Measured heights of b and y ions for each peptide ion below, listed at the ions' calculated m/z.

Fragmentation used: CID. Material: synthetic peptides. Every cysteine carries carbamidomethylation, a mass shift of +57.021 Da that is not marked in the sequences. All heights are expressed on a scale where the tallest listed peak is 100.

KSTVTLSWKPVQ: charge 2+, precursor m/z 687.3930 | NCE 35
```text
216.134  4 [b2]
246.145  6 [y2]
317.182  3 [b3]
343.198  63 [y3]
359.211  1 [b7^2]
416.250  13 [b4]
429.248  1 [y7^2]
452.250  2 [b8^2]
471.293  30 [y4]
516.298  2 [b9^2]
517.298  9 [b5]
529.306  3 [y9^2]
564.824  11 [b10^2]
614.358  54 [b11^2]
623.346  10 [y11^2]
630.382  45 [b6]
657.372  35 [y5]
717.414  21 [b7]
744.404  74 [y6]
857.488  38 [y7]
903.493  53 [b8]
958.536  60 [y8]
1031.588  100 [b9]
1057.604  15 [y9]
1128.641  3 [b10]
1158.652  18 [y10]
1227.710  82 [b11]
1245.684  34 [y11]
```

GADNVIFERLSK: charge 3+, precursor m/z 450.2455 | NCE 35
```text
129.066  1 [b2]
147.113  1 [y1]
174.118  1 [y3^2]
234.145  1 [y2]
244.093  1 [b3]
252.169  1 [y4^2]
316.690  1 [y5^2]
347.229  1 [y3]
358.136  1 [b4]
390.224  6 [y6^2]
446.766  1 [y7^2]
457.204  1 [b5]
496.300  4 [y8^2]
501.754  1 [b9^2]
503.330  1 [y4]
553.322  6 [y9^2]
558.296  1 [b10^2]
570.288  1 [b6]
610.835  100 [y10^2]
632.373  1 [y5]
646.354  1 [y11^2]
717.357  1 [b7]
779.441  1 [y6]
846.399  1 [b8]
1115.584  1 [b10]
```

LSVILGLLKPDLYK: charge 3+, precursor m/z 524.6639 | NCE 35
```text
155.592  1 [y2^2]
201.123  7 [b2]
300.192  1 [b3]
310.176  1 [y2]
318.174  1 [y5^2]
382.221  1 [y6^2]
413.276  2 [b4]
423.260  2 [y3]
438.763  1 [y7^2]
469.326  1 [b9^2]
495.305  1 [y8^2]
523.816  1 [y9^2]
538.287  1 [y4]
575.366  1 [b11^2]
580.358  7 [y10^2]
583.381  1 [b6]
635.340  5 [y5]
636.900  18 [y11^2]
686.434  100 [y12^2]
696.465  1 [b7]
729.950  44 [y13^2]
763.435  1 [y6]
809.549  1 [b8]
876.519  1 [y7]
937.644  1 [b9]
989.603  1 [y8]
1046.625  1 [y9]
1149.724  1 [b11]
1159.708  1 [y10]
1262.808  1 [b12]
```

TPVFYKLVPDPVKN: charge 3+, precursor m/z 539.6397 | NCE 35
```text
199.108  5 [b2]
229.142  2 [y4^2]
261.156  5 [y2]
286.656  1 [y5^2]
298.176  9 [b3]
335.182  72 [y6^2]
360.224  1 [y3]
368.705  1 [b6^2]
384.716  4 [y7^2]
425.247  7 [b7^2]
441.258  2 [y8^2]
445.245  6 [b4]
457.277  50 [y4]
474.781  56 [b8^2]
505.306  3 [y9^2]
523.308  2 [b9^2]
572.304  8 [y5]
580.821  28 [b10^2]
586.837  15 [y10^2]
608.308  6 [b5]
629.348  2 [b11^2]
660.372  30 [y11^2]
669.357  100 [y6]
678.882  9 [b12^2]
709.906  34 [y12^2]
736.403  9 [b6]
742.929  15 [b13^2]
758.432  8 [y13^2]
768.425  4 [y7]
849.487  13 [b7]
881.509  3 [y8]
948.555  44 [b8]
1009.604  1 [y9]
1045.608  1 [b9]
1160.635  1 [b10]
1172.667  1 [y10]
1257.688  1 [b11]
1319.736  1 [y11]
1356.756  2 [b12]
```

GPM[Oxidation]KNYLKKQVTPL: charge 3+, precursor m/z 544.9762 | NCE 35
```text
155.081  1 [b2]
229.155  43 [y2]
302.117  1 [b3]
330.202  4 [y3]
343.216  1 [y6^2]
354.163  1 [b6^2]
407.263  1 [y7^2]
410.705  2 [b7^2]
429.271  1 [y4]
430.212  1 [b4]
474.752  1 [b8^2]
557.329  1 [y5]
602.358  3 [y10^2]
602.829  3 [b10^2]
652.363  18 [b11^2]
666.406  6 [y11^2]
685.424  7 [y6]
702.887  100 [b12^2]
707.318  3 [b6]
739.924  5 [y12^2]
751.413  1 [b13^2]
788.450  1 [y13^2]
813.519  4 [y7]
820.402  4 [b7]
926.603  1 [y8]
948.497  2 [b8]
1076.592  1 [b9]
1204.651  1 [b10]
```

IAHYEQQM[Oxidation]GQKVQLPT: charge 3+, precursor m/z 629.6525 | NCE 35
```text
185.128  1 [b2]
217.118  8 [y2]
243.129  1 [b4^2]
322.187  1 [b3]
330.202  2 [y3]
343.216  1 [y6^2]
407.245  1 [y7^2]
435.709  1 [b7^2]
435.756  1 [y8^2]
458.261  1 [y4]
485.251  1 [b4]
509.227  2 [b8^2]
509.273  2 [y9^2]
537.737  2 [b9^2]
557.329  4 [y5]
573.303  1 [y10^2]
601.767  3 [b10^2]
614.293  1 [b5]
665.814  1 [b11^2]
685.424  2 [y6]
701.853  1 [y12^2]
715.348  3 [b12^2]
742.352  1 [b6]
779.378  14 [b13^2]
783.385  1 [y13^2]
813.483  1 [y7]
835.920  100 [b14^2]
851.914  1 [y14^2]
870.410  2 [b7]
870.504  2 [y8]
887.433  1 [y15^2]
1017.446  1 [b8]
1017.540  1 [y9]
1074.467  1 [b9]
1145.598  1 [y10]
1202.526  1 [b10]
1330.621  1 [b11]
1429.689  1 [b12]
```

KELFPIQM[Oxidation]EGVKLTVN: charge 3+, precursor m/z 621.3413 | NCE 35
```text
186.118  1 [b3^2]
232.129  1 [y2]
258.145  2 [b2]
308.179  1 [b5^2]
333.177  1 [y3]
337.216  1 [y6^2]
364.721  2 [b6^2]
371.229  4 [b3]
428.750  9 [b7^2]
430.248  2 [y8^2]
446.261  2 [y4]
502.268  8 [b8^2]
503.766  7 [y9^2]
518.297  33 [b4]
566.789  21 [b9^2]
567.795  7 [y10^2]
574.356  9 [y5]
595.300  8 [b10^2]
615.350  2 [b5]
624.337  1 [y11^2]
644.834  9 [b11^2]
672.863  35 [y12^2]
673.424  35 [y6]
708.881  3 [b12^2]
728.434  8 [b6]
730.446  9 [y7]
746.397  5 [y13^2]
765.423  12 [b13^2]
802.939  1 [y14^2]
815.947  31 [b14^2]
856.493  13 [b7]
859.488  4 [y8]
865.482  100 [b15^2]
867.461  5 [y15^2]
1003.528  1 [b8]
1006.524  2 [y9]
1132.571  1 [b9]
1134.582  1 [y10]
1189.592  1 [b10]
1247.666  1 [y11]
1288.661  1 [b11]
1344.719  1 [y12]
```

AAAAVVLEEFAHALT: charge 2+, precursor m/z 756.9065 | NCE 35
```text
214.119  1 [b3]
233.150  1 [y2]
285.156  1 [b4]
304.187  2 [y3]
384.224  2 [b5]
441.246  6 [y4]
459.222  1 [y8^2]
483.293  4 [b6]
512.283  2 [y5]
565.298  2 [y10^2]
596.377  5 [b7]
605.317  43 [b12^2]
614.832  4 [y11^2]
640.835  60 [b13^2]
650.351  3 [y12^2]
659.351  3 [y6]
697.377  100 [b14^2]
721.388  8 [y14^2]
725.419  21 [b8]
788.394  2 [y7]
854.462  4 [b9]
917.436  2 [y8]
1001.530  2 [b10]
1030.520  2 [y9]
1072.567  11 [b11]
1129.589  2 [y10]
1209.626  5 [b12]
1228.657  1 [y11]
1280.663  39 [b13]
1299.694  1 [y12]
1370.731  1 [y13]
1393.747  1 [b14]
```

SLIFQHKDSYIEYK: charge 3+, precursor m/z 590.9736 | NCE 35
```text
201.123  7 [b2]
220.113  1 [y3^2]
310.176  19 [y2]
314.207  4 [b3]
358.187  1 [y5^2]
401.703  1 [y6^2]
439.219  1 [y3]
459.216  1 [y7^2]
461.276  1 [b4]
485.261  4 [b8^2]
523.264  4 [y8^2]
528.777  2 [b9^2]
552.303  2 [y4]
610.309  1 [b10^2]
655.822  4 [y10^2]
666.851  2 [b11^2]
715.366  2 [y5]
726.393  2 [b6]
729.357  52 [y11^2]
731.372  27 [b12^2]
785.899  100 [y12^2]
802.398  4 [y6]
812.904  2 [b13^2]
842.441  1 [y13^2]
854.488  1 [b7]
917.425  4 [y7]
969.515  1 [b8]
1045.520  1 [y8]
1056.547  1 [b9]
1182.579  1 [y9]
1219.611  1 [b10]
1310.638  1 [y10]
1332.695  1 [b11]
```

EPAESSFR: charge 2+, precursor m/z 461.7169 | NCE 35
```text
175.119  4 [y1]
227.103  1 [b2]
298.140  1 [b3]
313.151  1 [y5^2]
322.187  12 [y2]
348.669  28 [y6^2]
397.196  1 [y7^2]
409.219  62 [y3]
427.182  1 [b4]
496.251  100 [y4]
514.214  1 [b5]
601.246  1 [b6]
625.294  10 [y5]
696.331  10 [y6]
748.315  1 [b7]
793.384  1 [y7]
```

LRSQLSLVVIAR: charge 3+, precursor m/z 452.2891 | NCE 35
```text
175.119  8 [y1]
179.116  1 [b3^2]
180.124  1 [y3^2]
229.658  14 [y4^2]
243.145  3 [b4^2]
246.156  19 [y2]
270.192  2 [b2]
279.192  29 [y5^2]
299.687  4 [b5^2]
335.734  14 [y6^2]
343.203  13 [b6^2]
357.224  4 [b3]
359.240  62 [y3]
379.250  9 [y7^2]
399.745  59 [b7^2]
458.309  100 [y4]
485.283  6 [b4]
498.814  87 [b9^2]
499.821  13 [y9^2]
543.338  2 [y10^2]
555.356  31 [b10^2]
557.377  59 [y5]
590.874  14 [b11^2]
598.367  7 [b5]
621.388  5 [y11^2]
670.461  14 [y6]
685.399  13 [b6]
757.493  5 [y7]
798.483  23 [b7]
870.577  1 [y8]
897.552  9 [b8]
996.620  1 [b9]
998.636  1 [y9]
```

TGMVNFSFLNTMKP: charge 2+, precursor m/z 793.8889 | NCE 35
```text
244.166  12 [y2]
290.117  10 [b3]
375.206  6 [y3]
389.185  14 [b4]
469.244  2 [y8^2]
476.254  17 [y4]
503.228  10 [b5]
542.778  1 [y9^2]
590.297  32 [y5]
649.334  15 [y11^2]
650.297  26 [b6]
703.381  18 [y6]
714.854  15 [y12^2]
736.357  28 [b13^2]
737.329  22 [b7]
850.449  31 [y7]
884.397  11 [b8]
937.481  52 [y8]
997.481  23 [b9]
1084.550  54 [y9]
1111.524  20 [b10]
1198.593  53 [y10]
1212.572  16 [b11]
1297.661  11 [y11]
1343.612  100 [b12]
1428.701  1 [y12]
1471.707  10 [b13]
```

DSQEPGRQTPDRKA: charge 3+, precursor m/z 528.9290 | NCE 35
```text
187.629  1 [y3^2]
203.066  2 [b2]
245.143  1 [y4^2]
293.669  4 [y5^2]
331.125  2 [b3]
344.193  1 [y6^2]
374.251  4 [y3]
385.675  1 [b7^2]
408.222  1 [y7^2]
449.704  7 [b8^2]
460.167  13 [b4]
486.273  3 [y8^2]
489.278  1 [y4]
500.228  13 [b9^2]
514.783  7 [y9^2]
548.755  2 [b10^2]
557.220  1 [b5]
563.310  100 [y10^2]
586.331  21 [y5]
606.268  3 [b11^2]
614.242  1 [b6]
627.831  35 [y11^2]
684.319  2 [b12^2]
687.378  2 [y6]
691.860  17 [y12^2]
735.376  4 [y13^2]
770.343  1 [b7]
815.437  1 [y7]
898.401  1 [b8]
999.449  1 [b9]
1211.529  1 [b11]
```

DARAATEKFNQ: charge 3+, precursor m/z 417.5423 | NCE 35
```text
147.076  5 [y1]
172.090  1 [b3^2]
187.071  4 [b2]
243.127  14 [b5^2]
261.119  1 [y2]
293.651  22 [b6^2]
333.166  2 [y5^2]
343.172  3 [b3]
358.172  16 [b7^2]
383.690  10 [y6^2]
408.188  7 [y3]
419.209  1 [y7^2]
422.220  5 [b8^2]
485.247  19 [b5]
495.754  9 [b9^2]
532.778  6 [y9^2]
536.283  8 [y4]
552.775  100 [b10^2]
568.296  2 [y10^2]
586.294  9 [b6]
665.325  3 [y5]
715.337  4 [b7]
766.373  1 [y6]
843.432  1 [b8]
908.447  1 [y8]
1064.548  1 [y9]
```